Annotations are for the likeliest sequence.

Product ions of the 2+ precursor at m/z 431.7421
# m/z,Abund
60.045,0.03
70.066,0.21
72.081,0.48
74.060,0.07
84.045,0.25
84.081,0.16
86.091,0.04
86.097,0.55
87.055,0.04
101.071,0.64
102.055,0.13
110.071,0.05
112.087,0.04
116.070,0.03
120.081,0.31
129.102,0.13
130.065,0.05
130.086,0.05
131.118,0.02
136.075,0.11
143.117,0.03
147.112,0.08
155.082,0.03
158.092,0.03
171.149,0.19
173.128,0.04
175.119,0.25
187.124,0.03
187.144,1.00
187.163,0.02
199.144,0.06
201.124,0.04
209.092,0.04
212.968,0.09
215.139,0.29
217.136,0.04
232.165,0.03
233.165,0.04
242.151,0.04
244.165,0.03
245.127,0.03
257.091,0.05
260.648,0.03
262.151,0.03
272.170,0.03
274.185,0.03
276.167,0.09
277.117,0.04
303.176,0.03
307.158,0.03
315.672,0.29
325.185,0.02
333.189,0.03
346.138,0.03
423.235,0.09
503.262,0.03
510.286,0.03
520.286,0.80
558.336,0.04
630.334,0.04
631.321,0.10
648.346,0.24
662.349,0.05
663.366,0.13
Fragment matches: 175.119 y1 +R, 276.167 y2 +T, 423.235 y3 +F, 520.286 y4 +P, 260.648 y4^2+, 648.346 y5 +Q, 215.139 b2 +TL, 158.092 y1-NH3, 503.262 y4-NH3, 630.334 y5-H2O, 631.321 y5-NH3, 315.672 y5-H2O^2+, 325.185 b3-H2O, 74.060 a1, 187.144 a2, 217.136 PF-CO internal, 242.151 LQ internal, 245.127 PF internal, 70.066 immonium P, 84.045 immonium Q-NH3, 86.097 immonium L/I, 101.071 immonium Q, 112.087 immonium R-NH3, 120.081 immonium F
Suggested sequence: TLQPFTR
Confidence: near certain, 99%
Modified residues: none | Elemental formula: C39H63N11O11 | Calculated monoisotopic mass: 861.4709 Da | Explained intensity: 68% | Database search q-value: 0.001 | Organism: Bos taurus

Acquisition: Origin (species): Bos taurus. Digestion enzyme: trypsin. Spectra were acquired on Q Exactive HF.